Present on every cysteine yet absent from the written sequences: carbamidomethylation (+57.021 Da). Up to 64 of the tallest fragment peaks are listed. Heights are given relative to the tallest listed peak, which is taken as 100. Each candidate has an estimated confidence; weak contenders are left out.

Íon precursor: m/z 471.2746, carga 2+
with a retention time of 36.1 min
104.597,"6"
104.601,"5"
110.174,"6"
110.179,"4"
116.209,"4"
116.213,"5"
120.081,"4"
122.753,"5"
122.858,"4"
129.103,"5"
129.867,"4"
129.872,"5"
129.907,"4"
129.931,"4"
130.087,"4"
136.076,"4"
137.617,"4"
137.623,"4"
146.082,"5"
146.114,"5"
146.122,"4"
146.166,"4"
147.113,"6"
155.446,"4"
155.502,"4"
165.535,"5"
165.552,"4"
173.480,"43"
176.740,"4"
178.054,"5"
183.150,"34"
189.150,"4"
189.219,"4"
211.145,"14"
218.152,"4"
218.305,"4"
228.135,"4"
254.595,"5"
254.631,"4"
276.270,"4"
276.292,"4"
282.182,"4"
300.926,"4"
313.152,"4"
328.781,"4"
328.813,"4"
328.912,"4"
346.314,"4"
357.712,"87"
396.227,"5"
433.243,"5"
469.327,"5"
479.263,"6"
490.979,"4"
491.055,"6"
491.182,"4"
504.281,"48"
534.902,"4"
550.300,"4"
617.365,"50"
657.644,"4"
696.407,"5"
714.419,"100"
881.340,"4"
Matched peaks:
y7	714.419
y7^2+	357.712
y6	617.365
y5	504.281
internal LP-28	183.150
internal LP	211.145
y1	147.113
y4	433.243
y7-18	696.407
y1-18	129.103
internal PLAN	396.227
internal PLA	282.182
b3	228.135
y2	218.152
y1-17	130.087
Rank 1: GGLPLANTAK (99%)
Chemical formula: C41H72N12O13
Calculated monoisotopic mass: 940.5342 Da
Backbone bonds with an ion: 6 of 9
Protein match: Thiosulfate reductase, putative (DVU_0173, Q72FP0)
Organism: Nitratidesulfovibrio vulgaris
Measured neutral mass: 940.535 Da

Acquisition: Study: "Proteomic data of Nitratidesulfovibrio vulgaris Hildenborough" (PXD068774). This sample is of Nitratidesulfovibrio vulgaris str. Hildenborough origin. Sample details: strain: Hildenborough DSM 644; material: whole cell pellet; treatment: no sulfamethoxazole; dose: 0 µM; medium: hydrogen, acetate, sulfate; time: day 31, late stationary phase; extract: tryptic digest of crude extract. Cleavage enzyme: trypsin. The spectra come from Orbitrap Fusion, and fragmentation was by HCD.